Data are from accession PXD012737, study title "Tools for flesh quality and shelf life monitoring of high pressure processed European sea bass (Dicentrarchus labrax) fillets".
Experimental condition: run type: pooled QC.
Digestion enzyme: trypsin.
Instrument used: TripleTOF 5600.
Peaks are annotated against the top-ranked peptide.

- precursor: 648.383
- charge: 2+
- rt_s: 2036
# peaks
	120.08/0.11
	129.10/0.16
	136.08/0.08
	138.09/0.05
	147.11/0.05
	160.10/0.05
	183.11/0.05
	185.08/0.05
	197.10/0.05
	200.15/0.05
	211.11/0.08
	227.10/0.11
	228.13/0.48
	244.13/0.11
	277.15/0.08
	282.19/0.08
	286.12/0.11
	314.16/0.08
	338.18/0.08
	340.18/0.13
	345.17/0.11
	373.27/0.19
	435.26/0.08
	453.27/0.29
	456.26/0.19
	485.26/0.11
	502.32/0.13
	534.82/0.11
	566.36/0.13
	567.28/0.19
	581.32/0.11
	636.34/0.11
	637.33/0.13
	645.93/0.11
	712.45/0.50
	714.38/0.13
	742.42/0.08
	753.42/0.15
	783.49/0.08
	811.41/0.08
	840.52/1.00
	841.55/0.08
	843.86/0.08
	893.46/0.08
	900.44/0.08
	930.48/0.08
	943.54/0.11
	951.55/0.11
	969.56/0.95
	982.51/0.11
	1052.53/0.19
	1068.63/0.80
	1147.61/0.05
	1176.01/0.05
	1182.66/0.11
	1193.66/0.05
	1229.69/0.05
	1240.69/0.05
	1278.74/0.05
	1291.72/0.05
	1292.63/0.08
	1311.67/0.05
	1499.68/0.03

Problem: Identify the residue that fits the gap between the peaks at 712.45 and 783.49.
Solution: Spacing 71.04 -> alanine (A), residue mass 71.04.

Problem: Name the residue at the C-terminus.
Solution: Lysine, symbol K.

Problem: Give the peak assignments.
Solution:
* 147.11 = y1
* 211.11 = b2-NH3
* 228.13 = b2
* 340.18 = int. PLE
* 373.27 = y3
* 453.27 = int. PLEI
* 502.32 = y4
* 534.82 = y10++
* 567.28 = b6-NH3
* 712.45 = y6
* 783.49 = y7
* 840.52 = y8
* 951.55 = y9-H2O
* 969.56 = y9
* 1068.63 = y10
* 1182.66 = y11

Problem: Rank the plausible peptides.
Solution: LNVEGAPLEILK (prob. 99%)

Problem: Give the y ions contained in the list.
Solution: y1, y3, y4, y6, y7, y8, y9, y10 and y11.

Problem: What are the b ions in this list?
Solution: b2.

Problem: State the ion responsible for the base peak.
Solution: Identity of m/z 840.52: y8 - the last 8 residues (GAPLEILK), charge 1+.

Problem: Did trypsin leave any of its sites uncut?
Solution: Zero missed sites.